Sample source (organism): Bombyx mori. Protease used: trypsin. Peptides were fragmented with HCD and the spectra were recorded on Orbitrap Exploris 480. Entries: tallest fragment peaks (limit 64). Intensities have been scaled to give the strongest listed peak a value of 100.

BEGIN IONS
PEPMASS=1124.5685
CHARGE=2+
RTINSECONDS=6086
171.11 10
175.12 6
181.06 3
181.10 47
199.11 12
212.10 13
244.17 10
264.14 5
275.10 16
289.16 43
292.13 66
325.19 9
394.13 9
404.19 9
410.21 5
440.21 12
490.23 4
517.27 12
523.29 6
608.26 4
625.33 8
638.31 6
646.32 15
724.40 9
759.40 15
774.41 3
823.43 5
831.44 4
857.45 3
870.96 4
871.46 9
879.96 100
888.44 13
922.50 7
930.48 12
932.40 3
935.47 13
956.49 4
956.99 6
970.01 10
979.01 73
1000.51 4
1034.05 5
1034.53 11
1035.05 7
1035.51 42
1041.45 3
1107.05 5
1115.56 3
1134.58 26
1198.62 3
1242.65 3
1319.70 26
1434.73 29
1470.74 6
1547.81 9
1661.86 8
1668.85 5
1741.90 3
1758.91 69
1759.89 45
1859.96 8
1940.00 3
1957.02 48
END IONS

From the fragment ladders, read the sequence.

The precursor at m/z 1124.5685 with charge 2+ has a neutral mass of 2247.122 Da.

From the C-terminus, the y series, with water plus one proton (19.018) as its origin:
y1 175.12: +156.10 = R
y? 289.16: +114.04 = possibly N, or G + G
y? 404.19: +115.03 = D
y? 517.27: +113.08 = L/I
y? 646.32: +129.05 = E
y? 759.40: +113.08 = L/I
y? 888.44: +129.04 = E
y? 1035.51: +147.07 = F
y? 1134.58: +99.07 = V
y? 1319.70: +185.12 = K(+57.02)
y? 1434.73: +115.03 = D
y? 1547.81: +113.08 = L/I
y? 1661.86: +114.05 = N
y? 1758.91: +97.05 = P
y? 1859.96: +101.05 = T
y? 1957.02: +97.06 = P
Whole peptide (MH+) minus the last y ion: 291.11 = a gap consistent with Q + Y

b ions: N-terminus first, starting mass one proton (1.007):
b2 292.13: +291.12 = a gap consistent with Q + Y
b4 490.23: +198.10 = a gap consistent with P + T

So far the sequence reads {291.12}PTPNLDK[Carbamidomethyl]VFELELD{114.04}R, with masses in place of the unread parts. Read L as L or I.

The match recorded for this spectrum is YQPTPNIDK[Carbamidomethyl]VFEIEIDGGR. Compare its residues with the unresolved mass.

291.12 = YQ (calculated 291.122)
114.04 = GG (calculated 114.043)
Calculated mass 2247.117 Da; observed 2247.122 Da.

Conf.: probable
Matched peaks: 175.12 y1, 289.16 y3, 404.19 y4, 517.27 y5, 646.32 y6, 759.40 y7, 888.44 y8, 1035.51 y9, 1134.58 y10, 1319.70 y11, 1434.73 y12, 1547.81 y13, 774.41 y13 2+, 1661.86 y14, 1758.91 y15, 879.96 y15 2+, 1859.96 y16, 930.48 y16 2+, 1957.02 y17, 979.01 y17 2+, 292.13 b2, 490.23 b4, 1741.90 y15-NH3, 870.96 y15-H2O 2+, 970.01 y17-H2O 2+, 1034.53 y18-NH3 2+, 275.10 b2-NH3, 264.14 a2, 1115.56 p-H2O 2+, 171.11 internal PT-CO, 181.10 internal PT-H2O, 199.11 internal PT, 212.10 internal PN, 325.19 internal PNI, 410.21 internal PTPN, 440.21 internal PNID, 523.29 internal PTPNI, 625.33 internal PNIDK[Carbamidomethyl], 638.31 internal PTPNID, 724.40 internal PNIDK[Carbamidomethyl]V